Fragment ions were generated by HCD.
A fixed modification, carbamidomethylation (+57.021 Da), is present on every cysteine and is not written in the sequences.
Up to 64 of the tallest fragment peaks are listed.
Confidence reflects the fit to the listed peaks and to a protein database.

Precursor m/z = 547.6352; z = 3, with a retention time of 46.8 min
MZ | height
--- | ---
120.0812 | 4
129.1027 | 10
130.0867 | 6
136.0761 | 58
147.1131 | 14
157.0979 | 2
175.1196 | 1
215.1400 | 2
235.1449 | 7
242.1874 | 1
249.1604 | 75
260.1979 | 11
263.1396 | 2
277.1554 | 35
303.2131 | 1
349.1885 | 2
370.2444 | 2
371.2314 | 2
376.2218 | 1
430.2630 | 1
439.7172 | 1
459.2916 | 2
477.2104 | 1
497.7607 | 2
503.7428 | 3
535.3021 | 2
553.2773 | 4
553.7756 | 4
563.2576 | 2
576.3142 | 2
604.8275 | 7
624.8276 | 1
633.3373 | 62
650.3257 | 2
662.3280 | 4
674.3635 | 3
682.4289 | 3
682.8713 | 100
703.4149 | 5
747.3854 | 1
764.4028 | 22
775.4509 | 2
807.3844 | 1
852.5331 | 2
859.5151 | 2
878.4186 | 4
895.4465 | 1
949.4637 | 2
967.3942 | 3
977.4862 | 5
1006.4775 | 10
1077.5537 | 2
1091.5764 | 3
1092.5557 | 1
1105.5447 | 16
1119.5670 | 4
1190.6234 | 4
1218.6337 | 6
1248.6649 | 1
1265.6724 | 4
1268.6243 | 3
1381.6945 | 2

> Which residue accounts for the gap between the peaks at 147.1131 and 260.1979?
Subtraction gives 113.0848, which matches the residue mass of leucine or isoleucine (L/I) (113.0841).

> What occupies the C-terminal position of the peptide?
Lysine (K).

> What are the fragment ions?
| m/z | ion |
|---|---|
| 147.1131 | y1 +K |
| 260.1979 | y2 +I |
| 459.2916 | y4 +AQ |
| 703.4149 | y6 +PF |
| 859.5151 | y7 +R |
| 430.2630 | y7^2 |
| 576.3142 | y9^2 +YE |
| 604.8275 | y10^2 +G |
| 1265.6724 | y11 +G |
| 633.3373 | y11^2 |
| 682.8713 | y12^2 +V |
| 764.4028 | y13^2 +Y |
| 277.1554 | b2 +LY |
| 376.2218 | b3 +V |
| 1381.6945 | b12 |
| 129.1027 | y1-18 |
| 130.0867 | y1-17 |
| 242.1874 | y2-18 |
| 370.2444 | y3-18 |
| 371.2314 | y3-17 |
| 1190.6234 | y10-18 |
| 624.8276 | y11-17^2 |
| 674.3635 | y12-17^2 |
| 249.1604 | a2 |
| 157.0979 | internal-VG |
| 235.1449 | internal-YV-28 |
| 263.1396 | internal-YV |
| 120.0812 | immonium F |
| 136.0761 | immonium Y |

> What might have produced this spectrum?
LYVGGYERPFAQIK, very high

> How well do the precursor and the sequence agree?
The expected m/z is 547.6314, making the error +7.0 ppm.

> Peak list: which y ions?
y1, y2, y4, y6, y7, y9, y10, y11, y12 and y13.

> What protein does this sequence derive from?
mRNA-capping enzyme (RNGTT, O60942), residues 489 to 502.

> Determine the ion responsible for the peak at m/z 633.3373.
The annotation at m/z 633.3373 is y11^2, which stands for the last 11 residues (GGYERPFAQIK), charge 2+.